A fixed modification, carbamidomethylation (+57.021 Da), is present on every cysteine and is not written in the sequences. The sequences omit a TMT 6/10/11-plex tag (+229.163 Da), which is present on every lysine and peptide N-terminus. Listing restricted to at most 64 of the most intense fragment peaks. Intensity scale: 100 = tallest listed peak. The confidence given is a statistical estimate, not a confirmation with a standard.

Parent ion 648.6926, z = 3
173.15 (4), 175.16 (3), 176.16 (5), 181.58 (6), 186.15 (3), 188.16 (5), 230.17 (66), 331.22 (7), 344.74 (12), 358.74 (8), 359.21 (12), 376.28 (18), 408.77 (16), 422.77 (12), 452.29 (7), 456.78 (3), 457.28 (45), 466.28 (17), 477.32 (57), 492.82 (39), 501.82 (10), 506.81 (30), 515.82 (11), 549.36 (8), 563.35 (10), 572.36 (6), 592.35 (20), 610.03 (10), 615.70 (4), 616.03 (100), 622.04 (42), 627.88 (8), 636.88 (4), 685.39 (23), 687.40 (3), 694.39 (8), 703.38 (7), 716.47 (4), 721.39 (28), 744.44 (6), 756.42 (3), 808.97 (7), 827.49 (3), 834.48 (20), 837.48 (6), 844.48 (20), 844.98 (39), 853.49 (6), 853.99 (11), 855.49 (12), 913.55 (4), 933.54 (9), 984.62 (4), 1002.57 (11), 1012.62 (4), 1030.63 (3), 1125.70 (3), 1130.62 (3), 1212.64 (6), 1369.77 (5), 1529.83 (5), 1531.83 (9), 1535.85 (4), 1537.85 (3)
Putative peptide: EKQS[+79.9663]VIEDTK
Estimated probability: 0.99
PTMs: phosphorylation on S4 | Theoretical neutral mass: 1943.0585 Da | Error: -1.3 ppm | Explained intensity: 58% | Species: Plasmodium falciparum | Neutral mass: 1943.056 Da | Order taken from the database: none
Labelled peaks: 616.03 (precursor-H3PO4 3+), 230.17 (cleaved tag), 477.32 (y2), 457.28 (b4-H3PO4 2+), 506.81 (b5-H3PO4 2+), 721.39 (y4), 685.39 (b8-H3PO4 2+), 592.35 (y3), 834.48 (y5), 376.28 (y1), 422.77 (b3 2+), 359.21 (b1), 1002.57 (y7-H3PO4), 563.35 (b6-H3PO4 2+), 933.54 (y6), 627.88 (b7-H3PO4 2+), 358.74 (b2 2+), 331.22 (a1), 703.38 (y4-H2O), 744.44 (y9-H3PO4 2+), 1369.77 (b8-H3PO4), 1012.62 (b5-H3PO4), 913.55 (b4-H3PO4), 716.47 (b2), 1130.62 (y8-H3PO4), 1125.70 (b6-H3PO4)

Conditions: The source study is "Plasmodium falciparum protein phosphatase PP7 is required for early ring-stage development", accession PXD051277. Source organism: Plasmodium falciparum 3D7. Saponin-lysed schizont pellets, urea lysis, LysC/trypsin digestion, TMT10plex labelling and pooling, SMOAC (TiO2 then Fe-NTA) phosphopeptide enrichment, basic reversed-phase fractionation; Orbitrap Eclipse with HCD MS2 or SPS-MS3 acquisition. Conditions of this sample: strain: 3D7 DiCre PP7-HA:loxP; material: schizonts (saponin-lysed parasite pellet); medium: RPMI 1640 with Albumax II in human erythrocytes; extract: SMOAC phosphopeptide enrichment, basic reversed-phase fractionation; tmt channels: vehicle (DMSO) vs rapamycin-induced PP7 disruption, 5 each; fraction: fraction 4. Protein cleavage by trypsin. The peptide ions were fragmented by HCD; the mass spectrometer was Orbitrap Eclipse.